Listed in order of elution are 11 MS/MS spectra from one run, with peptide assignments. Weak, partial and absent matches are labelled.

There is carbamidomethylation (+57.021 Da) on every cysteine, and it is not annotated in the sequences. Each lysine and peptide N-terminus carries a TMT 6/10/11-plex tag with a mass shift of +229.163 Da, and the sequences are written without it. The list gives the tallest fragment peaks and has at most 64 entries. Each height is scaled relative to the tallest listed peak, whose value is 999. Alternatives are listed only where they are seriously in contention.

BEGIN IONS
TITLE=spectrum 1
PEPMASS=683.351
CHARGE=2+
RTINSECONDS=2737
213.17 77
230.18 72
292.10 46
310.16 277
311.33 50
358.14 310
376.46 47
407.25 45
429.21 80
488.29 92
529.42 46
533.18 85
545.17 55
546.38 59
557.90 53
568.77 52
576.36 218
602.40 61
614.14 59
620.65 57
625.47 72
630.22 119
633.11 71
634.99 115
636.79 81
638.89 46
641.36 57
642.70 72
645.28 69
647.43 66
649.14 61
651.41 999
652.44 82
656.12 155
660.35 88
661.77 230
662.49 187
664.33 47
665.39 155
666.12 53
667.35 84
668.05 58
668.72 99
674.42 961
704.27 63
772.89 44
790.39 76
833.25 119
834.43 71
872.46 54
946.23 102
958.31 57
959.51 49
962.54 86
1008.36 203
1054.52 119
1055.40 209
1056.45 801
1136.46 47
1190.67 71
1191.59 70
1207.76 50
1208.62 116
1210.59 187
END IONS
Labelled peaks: y4+ 533.18, y6+ +QE 790.39, y8+ +AF 1008.36, b1+ +Q 358.14, b2+ +A 429.21, b3+ +F 576.36, b4+ +Q 704.27, b5+ +E 833.25, b6+ +Q[Deamidated] 962.54, y5-NH3+ 645.28, parent-H2O++ 674.42, b5+ iso1 834.43
Interpretation: QAFQEQ[Deamidated]QTR
Confidence in the match: 80%
Lower-ranked matches: QAFQEQQ[Deamidated]TR (prob. 15%)
These differ only in where the modification sits.

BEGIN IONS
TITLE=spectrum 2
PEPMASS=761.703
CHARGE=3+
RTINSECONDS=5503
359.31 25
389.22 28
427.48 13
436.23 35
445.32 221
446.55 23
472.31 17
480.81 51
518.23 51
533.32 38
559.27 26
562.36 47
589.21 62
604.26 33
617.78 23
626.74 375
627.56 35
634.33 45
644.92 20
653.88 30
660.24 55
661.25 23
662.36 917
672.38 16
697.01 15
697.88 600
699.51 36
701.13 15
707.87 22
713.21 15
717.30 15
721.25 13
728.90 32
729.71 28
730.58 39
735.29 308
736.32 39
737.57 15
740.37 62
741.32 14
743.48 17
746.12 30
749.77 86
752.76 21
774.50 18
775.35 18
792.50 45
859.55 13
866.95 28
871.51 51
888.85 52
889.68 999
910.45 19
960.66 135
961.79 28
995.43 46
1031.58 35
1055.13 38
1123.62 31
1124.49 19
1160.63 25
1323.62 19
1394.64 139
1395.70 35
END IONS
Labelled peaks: y3+ +ALR 359.31, y5+ +SS 533.32, y6+ +T 634.33, y8+ +GT 792.50, y9+ +P 889.68, y10+ +A 960.66, y10++ 480.81, y11+ +A 1031.58, y12+ +Q[Deamidated] 1160.63, b4+ 604.26, b7+ +MPY 995.43, b8+ +Q 1123.62, b9++ +Q[Deamidated] 626.74, b10+ +A 1323.62, b10++ 662.36, b11+ +A 1394.64, b11++ 697.88, b19++ 1055.13, y9-H2O+ 871.51, b15-H2O++ 866.95, a3+ or y9++ 445.32, y7+ or b5+ 735.29, y10+ iso1 961.79, b8+ iso1 1124.49, b11+ iso1 1395.70
Interpretation: GGEMMPYQQ[Deamidated]AAPGTTSSALR
Confidence in the match: 85%
Lower-ranked matches: GGEMMPYQ[Deamidated]QAAPGTTSSALR (prob. 10%)
These differ only in where the modification sits.

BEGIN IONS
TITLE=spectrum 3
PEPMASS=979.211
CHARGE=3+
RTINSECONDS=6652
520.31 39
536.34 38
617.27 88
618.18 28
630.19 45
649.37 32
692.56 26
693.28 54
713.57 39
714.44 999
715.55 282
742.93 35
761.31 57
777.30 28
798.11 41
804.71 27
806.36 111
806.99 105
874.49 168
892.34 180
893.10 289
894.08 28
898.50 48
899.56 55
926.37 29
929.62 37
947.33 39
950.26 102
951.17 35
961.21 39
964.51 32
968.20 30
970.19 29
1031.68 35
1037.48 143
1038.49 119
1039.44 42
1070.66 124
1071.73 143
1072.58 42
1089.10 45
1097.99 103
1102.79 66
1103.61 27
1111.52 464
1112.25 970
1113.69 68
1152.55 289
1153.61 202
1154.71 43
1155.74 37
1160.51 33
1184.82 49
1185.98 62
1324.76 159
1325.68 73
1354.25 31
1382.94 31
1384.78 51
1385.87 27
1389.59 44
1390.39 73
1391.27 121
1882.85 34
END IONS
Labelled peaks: y3+ +SGK 520.31, y4+ +P 617.27, y5+ +P 714.44, y6+ +K 1071.73, y6++ 536.34, y7+ +L 1184.82, y9+ +SL 1384.78, y11++ +QV 806.36, y13++ +GD 892.34, y14++ +N[Deamidated] 950.26, y15++ +Y 1031.68, b5+ 761.31, b6+ +L 874.49, b7+ +Y 1037.48, b8+ +N[Deamidated] 1152.55, b16++ 1111.52, b10+ or y20++ 1324.76, y4+ iso1 618.18, y5+ iso1 715.55, b7+ iso1 1038.49, y6+ iso1 1072.58, y9+ iso1 1385.87
Interpretation: GNQTMLYN[Deamidated]GDQVSLLKPPSGK
Confidence in the match: 95%
Lower-ranked matches: none in contention

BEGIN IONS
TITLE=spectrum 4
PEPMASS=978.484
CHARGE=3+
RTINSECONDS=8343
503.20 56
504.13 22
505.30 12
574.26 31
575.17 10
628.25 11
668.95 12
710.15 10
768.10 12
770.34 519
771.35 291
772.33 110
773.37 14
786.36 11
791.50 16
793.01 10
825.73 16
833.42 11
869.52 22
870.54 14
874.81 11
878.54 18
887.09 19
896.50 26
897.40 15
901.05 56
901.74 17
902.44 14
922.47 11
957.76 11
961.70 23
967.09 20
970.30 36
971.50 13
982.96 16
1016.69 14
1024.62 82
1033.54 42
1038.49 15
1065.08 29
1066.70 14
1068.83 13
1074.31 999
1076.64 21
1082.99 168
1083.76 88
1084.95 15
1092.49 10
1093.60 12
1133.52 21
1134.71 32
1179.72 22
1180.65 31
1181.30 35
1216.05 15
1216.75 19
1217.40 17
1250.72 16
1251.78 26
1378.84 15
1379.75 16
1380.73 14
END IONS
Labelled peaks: y4+ 503.20, y5+ +A 574.26, y7+ +PV 770.34, y8+ +V 869.52, y10+ +YT 1133.52, b8+ 1179.72, b14++ 901.05, b17++ +YTV 1082.99, b19++ +PV 1180.65, y4+ iso1 504.13, y5+ iso1 575.17, y7+ iso1 771.35, y8+ iso1 870.54
Interpretation: ATLLYDCIAQSN[Deamidated]GYYTVPVAPACR
Confidence in the match: 75%
Lower-ranked matches: ATLLYDCIAQ[Deamidated]SNGYYTVPVAPACR (prob. 15%)
These differ only in where the modification sits.

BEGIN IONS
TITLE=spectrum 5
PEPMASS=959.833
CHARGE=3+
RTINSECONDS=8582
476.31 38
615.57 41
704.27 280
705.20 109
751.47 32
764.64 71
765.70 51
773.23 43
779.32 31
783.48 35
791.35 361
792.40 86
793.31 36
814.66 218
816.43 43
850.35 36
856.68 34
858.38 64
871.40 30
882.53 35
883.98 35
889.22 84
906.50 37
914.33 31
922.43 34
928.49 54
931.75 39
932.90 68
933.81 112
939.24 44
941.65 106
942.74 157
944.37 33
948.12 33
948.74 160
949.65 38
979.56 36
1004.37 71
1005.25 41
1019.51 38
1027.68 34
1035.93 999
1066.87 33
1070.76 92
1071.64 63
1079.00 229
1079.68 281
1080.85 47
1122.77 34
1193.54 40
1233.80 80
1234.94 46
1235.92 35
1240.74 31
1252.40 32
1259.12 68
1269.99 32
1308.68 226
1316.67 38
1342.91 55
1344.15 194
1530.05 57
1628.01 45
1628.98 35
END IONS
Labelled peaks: b5+ 615.57, b8+ +PET 942.74, b12+ 1342.91, b14+ +WV 1628.01, b14++ 814.66, b18++ 1035.93, b19++ +S 1079.68, y11-NH3+ 1233.80, b19-H2O++ 1070.76, y11-NH3+ iso1 1234.94, b14+ iso1 1628.98
Interpretation: LSAGGPETETGLWVSQ[Deamidated]NISPMM[Oxidation]VAR
Confidence in the match: 25%
Lower-ranked matches: LSAGGPETETGLWVSQNISPM[Oxidation]MVAR with an M+1 precursor (prob. 20%); LSAGGPETETGLWVSQNISPMM[Oxidation]VAR with an M+1 precursor (prob. 5%)

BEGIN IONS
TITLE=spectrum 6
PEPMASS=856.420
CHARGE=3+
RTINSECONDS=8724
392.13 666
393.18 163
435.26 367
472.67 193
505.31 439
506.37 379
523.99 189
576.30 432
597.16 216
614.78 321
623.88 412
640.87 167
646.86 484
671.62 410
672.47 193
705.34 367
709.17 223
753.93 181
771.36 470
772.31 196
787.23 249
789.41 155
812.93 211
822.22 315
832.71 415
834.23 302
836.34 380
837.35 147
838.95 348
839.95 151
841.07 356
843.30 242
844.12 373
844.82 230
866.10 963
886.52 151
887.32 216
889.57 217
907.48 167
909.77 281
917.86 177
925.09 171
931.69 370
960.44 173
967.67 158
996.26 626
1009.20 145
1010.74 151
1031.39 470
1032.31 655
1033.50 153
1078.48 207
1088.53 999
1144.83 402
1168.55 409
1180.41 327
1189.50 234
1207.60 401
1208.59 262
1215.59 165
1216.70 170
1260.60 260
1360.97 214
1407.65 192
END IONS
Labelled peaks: y3+ +CGR 392.13, y4+ +L 505.31, y5+ +A 576.30, y6+ +E 705.34, y7+ +M 836.34, y8+ +A 907.48, y11+ +GDQ 1207.60, y16++ 841.07, b5+ 771.36, b6+ +D 886.52, b12++ 709.17, b15++ +DQA 866.10, b16++ +M 931.69, b17++ +E 996.26, b18++ +A 1031.39, b19++ +L 1088.53, b20++ +C 1168.55, y11-H2O+ 1189.50, y17-H2O++ 889.57, y3+ iso1 393.18, b5+ iso1 772.31, y7+ iso1 837.35, y11+ iso1 1208.59
Interpretation: ELSLVDGSDTLGDQAMEALCGR with an M+1 precursor
Confidence in the match: 99%
Lower-ranked matches: none in contention

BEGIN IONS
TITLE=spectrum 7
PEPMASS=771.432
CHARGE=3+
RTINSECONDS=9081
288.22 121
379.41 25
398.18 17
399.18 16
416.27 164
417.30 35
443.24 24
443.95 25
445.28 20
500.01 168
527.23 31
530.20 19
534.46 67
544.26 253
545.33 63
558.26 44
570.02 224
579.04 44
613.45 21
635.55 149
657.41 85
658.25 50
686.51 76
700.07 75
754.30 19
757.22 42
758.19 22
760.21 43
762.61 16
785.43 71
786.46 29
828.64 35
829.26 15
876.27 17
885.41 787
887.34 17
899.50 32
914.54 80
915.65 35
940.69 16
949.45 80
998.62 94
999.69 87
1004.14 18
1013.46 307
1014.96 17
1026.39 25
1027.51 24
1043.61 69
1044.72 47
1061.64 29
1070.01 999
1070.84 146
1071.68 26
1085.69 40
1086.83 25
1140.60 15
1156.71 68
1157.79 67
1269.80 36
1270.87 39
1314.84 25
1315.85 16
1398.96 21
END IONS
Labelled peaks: y2+ +IR 288.22, y3+ +Q 416.27, y4+ +Q 544.26, y5+ +L 657.41, y6+ +Q 785.43, y7+ +E 914.54, y8+ +E 1043.61, y11+ +SAL 1314.84, b2+ +SQ 445.28, b3+ +I 558.26, b4+ +Q 686.51, b7++ +AQI 500.01, b8+ +S 1085.69, b10+ +AL 1269.80, b10++ 635.55, b11++ +E 700.07, b13++ +EQ 828.64, b15++ +LQ 949.45, b16++ +Q 1013.46, b17++ +I 1070.01, y4-NH3+ 527.23, b9-H2O++ or y9-H2O++ 570.02, b14++ or b6+ 885.41, b7+ or y17++ 998.62, y4+ iso1 545.33, y6+ iso1 786.46, y7+ iso1 915.65, y8+ iso1 1044.72, b8+ iso1 1086.83, y11+ iso1 1315.85
Interpretation: SQIQAQISALEEQLQQIR
Confidence in the match: 99%
Lower-ranked matches: none in contention
Specificity: one end was not made by the enzyme

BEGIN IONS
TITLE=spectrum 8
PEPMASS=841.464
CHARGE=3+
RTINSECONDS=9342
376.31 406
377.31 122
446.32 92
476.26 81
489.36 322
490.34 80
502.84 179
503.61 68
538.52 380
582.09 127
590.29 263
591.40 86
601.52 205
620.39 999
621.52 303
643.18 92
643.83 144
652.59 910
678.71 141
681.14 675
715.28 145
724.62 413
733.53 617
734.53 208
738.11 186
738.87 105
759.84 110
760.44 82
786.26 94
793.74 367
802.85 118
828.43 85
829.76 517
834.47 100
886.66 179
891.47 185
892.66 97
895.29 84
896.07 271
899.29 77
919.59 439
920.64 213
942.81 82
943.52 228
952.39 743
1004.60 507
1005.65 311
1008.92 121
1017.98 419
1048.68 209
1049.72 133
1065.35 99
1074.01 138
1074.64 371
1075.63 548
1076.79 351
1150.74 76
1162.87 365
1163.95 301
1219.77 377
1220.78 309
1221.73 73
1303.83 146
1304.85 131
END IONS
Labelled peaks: y1+ +K 376.31, y2+ +I 489.36, y3+ +M 620.39, y4+ +I 733.53, y6+ +N[Deamidated]A 919.59, y7+ +E 1048.68, y10+ +PGT 1303.83, y10++ 652.59, y11++ +G 681.14, y12++ +S 724.62, y13++ +A 759.84, b2+ +FV 476.26, b3+ +N 590.29, b5+ +PF 834.47, b6+ +G 891.47, b7+ +L 1004.60, b8+ +A 1075.63, b10+ +SG 1219.77, b13++ +PGT 738.11, b17++ 952.39, b18++ +M 1017.98, b10-H2O++ 601.52, b16-H2O++ 886.66, b19++ or y19++ 1074.01, y2+ iso1 490.34, b3+ iso1 591.40, y3+ iso1 621.52, y4+ iso1 734.53, b6+ iso1 892.66, y6+ iso1 920.64, b7+ iso1 1005.65, y7+ iso1 1049.72, b8+ iso1 1076.79, b10+ iso1 1220.78, y10+ iso1 1304.85
Interpretation: FVNPFGLASGPGTEN[Deamidated]AIMIK
Confidence in the match: 95%
Lower-ranked matches: none in contention

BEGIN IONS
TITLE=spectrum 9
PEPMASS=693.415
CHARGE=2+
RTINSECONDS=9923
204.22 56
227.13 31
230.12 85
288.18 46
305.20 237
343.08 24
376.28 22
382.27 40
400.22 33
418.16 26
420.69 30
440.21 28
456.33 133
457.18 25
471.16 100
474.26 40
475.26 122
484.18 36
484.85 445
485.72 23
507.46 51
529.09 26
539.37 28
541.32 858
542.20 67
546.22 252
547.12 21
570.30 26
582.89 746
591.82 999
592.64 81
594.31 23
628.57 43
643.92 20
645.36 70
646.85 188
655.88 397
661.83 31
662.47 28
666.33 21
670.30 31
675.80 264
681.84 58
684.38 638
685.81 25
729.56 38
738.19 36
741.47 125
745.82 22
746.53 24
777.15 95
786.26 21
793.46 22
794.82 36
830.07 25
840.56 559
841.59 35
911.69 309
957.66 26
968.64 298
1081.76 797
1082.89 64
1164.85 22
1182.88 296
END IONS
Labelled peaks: y2+ +QG 204.22, y3+ +T 305.20, y4+ +L 418.16, y5+ +G 475.26, y6+ +A 546.22, y7+ +V 645.36, b5+ 741.47, b6+ +V 840.56, b7+ +A 911.69, b8+ +G 968.64, b9+ +L 1081.76, b10+ +T 1182.88, y3-NH3+ 288.18, b2-H2O+ 382.27, b10-H2O+ 1164.85, parent-H2O++ 684.38, y6+ iso1 547.12, b6+ iso1 841.59, b9+ iso1 1082.89
Interpretation: VALDIVAGLTQG
Confidence in the match: 99%
Lower-ranked matches: none in contention
Specificity: one end was not made by the enzyme

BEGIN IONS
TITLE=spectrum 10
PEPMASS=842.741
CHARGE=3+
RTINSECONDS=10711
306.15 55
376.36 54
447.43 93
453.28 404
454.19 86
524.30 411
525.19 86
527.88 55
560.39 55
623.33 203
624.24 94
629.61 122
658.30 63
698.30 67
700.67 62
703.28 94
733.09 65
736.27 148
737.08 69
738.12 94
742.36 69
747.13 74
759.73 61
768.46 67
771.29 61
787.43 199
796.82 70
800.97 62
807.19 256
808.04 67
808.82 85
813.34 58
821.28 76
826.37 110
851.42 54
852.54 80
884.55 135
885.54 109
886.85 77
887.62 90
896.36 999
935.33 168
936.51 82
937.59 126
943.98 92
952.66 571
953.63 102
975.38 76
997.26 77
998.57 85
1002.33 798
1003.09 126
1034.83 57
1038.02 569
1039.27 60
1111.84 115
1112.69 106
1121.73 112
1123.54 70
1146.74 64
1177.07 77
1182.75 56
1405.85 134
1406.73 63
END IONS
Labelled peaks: y2+ +MR 306.15, y3+ +F 453.28, y4+ +A 524.30, y5+ +V 623.33, y6+ +L 736.27, y8+ +QA 935.33, y10+ +SV 1121.73, b4+ 698.30, b5+ +N[Deamidated] 813.34, b6+ +A 884.55, b10+ 1405.85, b10++ 703.28, b11++ +S 747.13, b14++ +VQA 896.36, b15++ +L 952.66, b16++ +V 1002.33, y13-H2O++ 733.09, b11-H2O++ 738.12, b12-H2O++ 787.43, b13-H2O++ 851.42, y3+ iso1 454.19, y4+ iso1 525.19, y5+ iso1 624.24, y6+ iso1 737.08, y8+ iso1 936.51, b10+ iso1 1406.73
Interpretation: ASFYN[Deamidated]ACTMESVQALVAFMR
Confidence in the match: 98%
Lower-ranked matches: none in contention

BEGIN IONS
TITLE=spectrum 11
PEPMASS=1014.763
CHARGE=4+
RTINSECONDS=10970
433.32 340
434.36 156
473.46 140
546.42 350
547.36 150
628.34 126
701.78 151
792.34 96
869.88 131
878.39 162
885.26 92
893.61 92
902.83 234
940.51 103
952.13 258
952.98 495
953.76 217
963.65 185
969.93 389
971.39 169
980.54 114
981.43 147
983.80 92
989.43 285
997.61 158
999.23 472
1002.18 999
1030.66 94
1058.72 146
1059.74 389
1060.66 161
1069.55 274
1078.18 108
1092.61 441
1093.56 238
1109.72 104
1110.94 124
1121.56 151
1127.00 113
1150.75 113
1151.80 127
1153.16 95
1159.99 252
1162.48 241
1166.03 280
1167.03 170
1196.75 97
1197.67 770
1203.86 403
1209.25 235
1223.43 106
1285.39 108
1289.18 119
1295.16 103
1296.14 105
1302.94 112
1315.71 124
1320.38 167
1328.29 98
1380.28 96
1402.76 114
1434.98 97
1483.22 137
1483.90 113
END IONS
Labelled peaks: y2+ +GK 433.32, y3+ +I 546.42, y6+ +TM[Oxidation]V 893.61, y7+ +S 980.54, y9+ +GL 1150.75, y19++ 1127.00, y23++ 1328.29, y26++ +PIV 1483.22, b4+ 628.34, b7+ +YTA 963.65, b8+ +E 1092.61, b21++ 1203.86, y3+ iso1 547.36, b8+ iso1 1093.56
Interpretation: GILDYTAEPIVSSDIVGCQASSIFDGLSTM[Oxidation]VIGK + a calcium ion in place of two protons (+37.947 Da) (site open)
Confidence in the match: 40%
Lower-ranked matches: none in contention

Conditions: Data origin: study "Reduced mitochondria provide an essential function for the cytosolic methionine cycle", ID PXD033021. Species sampled: Paratrimastix pyriformis. Sample details: material: cells; tmt channels: differential centrifugation subcellular fractions (LOPIT). Cleavage enzyme: trypsin. Tandem mass spectra were obtained on Orbitrap Fusion by means of CID fragmentation. Expect fragment mass errors of up to 0.5 m/z.